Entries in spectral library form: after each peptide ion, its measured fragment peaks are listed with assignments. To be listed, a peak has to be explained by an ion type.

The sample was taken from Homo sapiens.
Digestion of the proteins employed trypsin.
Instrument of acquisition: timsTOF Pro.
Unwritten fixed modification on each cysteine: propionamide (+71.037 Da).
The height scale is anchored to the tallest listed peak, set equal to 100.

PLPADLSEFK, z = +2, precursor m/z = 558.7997
-----
	294.1825; 79 "y2"
	405.2086; 22 "y7^2"
	423.2234; 21 "y3"
	493.2205; 62 "y4-NH3"
	494.2601; 55 "b5"
	510.2484; 100 "y4"
	549.7930; 16 "prec-H2O^2"
	550.2849; 73 "prec-NH3^2"
	606.3028; 61 "y5-NH3"
	607.3444; 92 "b6"
	623.3293; 82 "y5"
	694.3685; 89 "b7"
	823.4114; 81 "b8"
-----
Posterior probability: 95%